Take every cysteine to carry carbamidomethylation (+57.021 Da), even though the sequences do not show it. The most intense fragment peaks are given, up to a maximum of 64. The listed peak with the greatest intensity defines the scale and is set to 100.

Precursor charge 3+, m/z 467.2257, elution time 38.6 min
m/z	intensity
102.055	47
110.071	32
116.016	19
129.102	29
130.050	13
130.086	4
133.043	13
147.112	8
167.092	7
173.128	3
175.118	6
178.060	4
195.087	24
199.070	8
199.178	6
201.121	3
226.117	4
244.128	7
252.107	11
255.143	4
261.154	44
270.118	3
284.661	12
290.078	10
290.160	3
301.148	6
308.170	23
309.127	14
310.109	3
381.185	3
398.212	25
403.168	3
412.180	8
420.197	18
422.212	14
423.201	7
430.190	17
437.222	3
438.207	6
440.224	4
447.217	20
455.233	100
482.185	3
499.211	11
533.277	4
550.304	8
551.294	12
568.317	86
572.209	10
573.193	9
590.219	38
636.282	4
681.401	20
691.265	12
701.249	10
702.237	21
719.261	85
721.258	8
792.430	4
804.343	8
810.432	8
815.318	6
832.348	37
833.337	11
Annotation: 455.233 y4, 568.317 y5, 719.261 b6, 102.055 Imm-E, 261.154 y2, 590.219 b5, 832.348 b7, 110.071 Imm-H, 129.102 y1-H2O, 398.212 y3, 195.087 int GH, 308.170 int LGH, 702.237 b6-NH3, 681.401 y6, 430.190 b4, 309.127 int GHN, 422.212 int LGHN, 133.043 Imm-C(cam), 284.661 y5^2, 551.294 y5-NH3, 691.265 a6, 252.107 int HN, 701.249 b6-H2O, 572.209 b5-H2O, 290.078 int EC, 573.193 b5-NH3, 412.180 b4-H2O, 147.112 y1, 810.432 y7, 244.128 y2-NH3, 167.092 int GH-CO, 301.148 b3, 438.207 y4-NH3, 815.318 b7-NH3, 636.282 y11^2, 792.430 y7-H2O, 130.086 y1-NH3, 437.222 y4-H2O, 381.185 y3-NH3
Candidate: KGDECELLGHNK
Confidence: very high
Modified residues: only the fixed ones
Chemical formula: C57H94N18O21S
Calculated mass: 1398.6562 Da
Mass error: -0.6 ppm
Measured neutral mass: 1398.655 Da
Residues the ladder does not order: G2-D3

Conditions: In terms of species, the sample is from Mus musculus. Conditions of this sample: treatment: proximity labeling with Lamp1 bait. Proteins were cut into peptides with trypsin. MS2 spectra: HCD, acquired on Q Exactive.